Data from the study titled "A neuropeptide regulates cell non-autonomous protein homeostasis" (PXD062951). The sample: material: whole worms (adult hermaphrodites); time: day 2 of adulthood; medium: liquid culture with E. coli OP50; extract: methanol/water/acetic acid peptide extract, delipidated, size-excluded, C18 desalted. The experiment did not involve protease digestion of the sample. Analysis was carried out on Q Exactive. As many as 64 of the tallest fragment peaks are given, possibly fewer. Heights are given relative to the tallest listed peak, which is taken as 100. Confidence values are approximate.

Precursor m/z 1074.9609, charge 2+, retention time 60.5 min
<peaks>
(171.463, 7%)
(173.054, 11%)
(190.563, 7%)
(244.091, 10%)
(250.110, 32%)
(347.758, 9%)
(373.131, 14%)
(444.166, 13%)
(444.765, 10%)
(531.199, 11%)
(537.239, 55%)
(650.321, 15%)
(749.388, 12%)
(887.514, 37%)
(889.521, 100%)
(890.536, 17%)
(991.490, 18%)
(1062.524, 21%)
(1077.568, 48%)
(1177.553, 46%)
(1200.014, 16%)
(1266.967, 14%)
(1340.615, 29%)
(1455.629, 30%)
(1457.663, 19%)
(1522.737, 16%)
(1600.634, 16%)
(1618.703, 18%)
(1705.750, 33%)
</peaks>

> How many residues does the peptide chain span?
The peptide has 19 residues.

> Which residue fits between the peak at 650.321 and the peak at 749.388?
The difference is 99.067, which corresponds to valine (V), residue mass 99.068.

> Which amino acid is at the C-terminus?
M = methionine.

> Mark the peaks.
  537.239 y4
  650.321 y5 +I
  749.388 y6 +V
  991.490 y8 +NQ
  1062.524 y9 +A
  1177.553 y10 +D
  1340.615 y11 +Y
  1455.629 y12 +D
  1618.703 y13 +Y
  173.054 b2 +DG
  244.091 b3 +A
  373.131 b4 +E
  444.166 b5 +A
  531.199 b6 +S

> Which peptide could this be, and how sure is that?
DGAEASYDYDANQVIRNTM(ox)
Estimated confidence: almost certain, 99%

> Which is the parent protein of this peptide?
CalciTonin/Diuretic Hormone 31 (ctdh-1, Q23455), residues 45 to 63.

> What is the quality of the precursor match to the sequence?
The expected m/z is 1074.9606, making the error +0.3 ppm.

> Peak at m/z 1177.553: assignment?
m/z 1177.553 is identified as y10, representing the last 10 residues (DANQVIRNTM), charge 1+.

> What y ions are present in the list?
y4, y5, y6, y8, y9, y10, y11, y12 and y13.